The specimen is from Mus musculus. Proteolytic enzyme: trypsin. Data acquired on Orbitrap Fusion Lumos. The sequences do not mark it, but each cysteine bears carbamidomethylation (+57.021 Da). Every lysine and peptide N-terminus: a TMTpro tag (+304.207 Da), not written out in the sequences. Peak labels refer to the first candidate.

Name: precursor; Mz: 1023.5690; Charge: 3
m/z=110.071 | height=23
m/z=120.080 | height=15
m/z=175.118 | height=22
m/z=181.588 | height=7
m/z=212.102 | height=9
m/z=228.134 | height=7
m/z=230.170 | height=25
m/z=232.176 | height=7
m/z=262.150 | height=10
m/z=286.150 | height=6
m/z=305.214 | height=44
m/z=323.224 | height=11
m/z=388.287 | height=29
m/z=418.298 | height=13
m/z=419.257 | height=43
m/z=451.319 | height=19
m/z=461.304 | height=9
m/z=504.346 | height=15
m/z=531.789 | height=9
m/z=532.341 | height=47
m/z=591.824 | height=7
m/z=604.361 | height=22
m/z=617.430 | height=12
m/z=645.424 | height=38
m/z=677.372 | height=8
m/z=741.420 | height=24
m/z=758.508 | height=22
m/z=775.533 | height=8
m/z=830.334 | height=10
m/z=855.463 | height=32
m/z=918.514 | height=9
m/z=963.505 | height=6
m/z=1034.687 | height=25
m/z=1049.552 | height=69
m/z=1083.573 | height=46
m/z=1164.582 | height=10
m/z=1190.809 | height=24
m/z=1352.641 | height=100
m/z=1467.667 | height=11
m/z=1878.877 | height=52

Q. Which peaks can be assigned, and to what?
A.
| m/z | ion |
|---|---|
| 1352.641 | y_11 |
| 1049.552 | y_8 |
| 1878.877 | y_17 |
| 532.341 | b_2 |
| 305.214 | whole tag |
| 419.257 | b_1 |
| 645.424 | b_3 |
| 1190.809 | b_5 |
| 175.118 | y_1 |
| 758.508 | b_4 |
| 504.346 | a_2 |
| 120.080 | immonium F |
| 617.430 | a_3 |
| 1467.667 | y_12 |
| 1164.582 | y_9 |
| 918.514 | y_7 |
| 212.102 | PGG internal |
| 677.372 | y_5 |
| 286.150 | y_2-NH3 |

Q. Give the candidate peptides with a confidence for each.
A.
1. NLILKPGGSLDGMDMLQNFLQR | 99%

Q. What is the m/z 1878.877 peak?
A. Ion: y_17. m/z: 1878.877. Corresponds to the last 17 residues (PGGSLDGMDMLQNFLQR), charge 1+.

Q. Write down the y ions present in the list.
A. y1, y5, y7, y8, y9, y11, y12 and y17.

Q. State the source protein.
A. Neurolysin, mitochondrial (Nln, Q91YP2), residues 667 to 688.

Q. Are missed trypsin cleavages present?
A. No, none.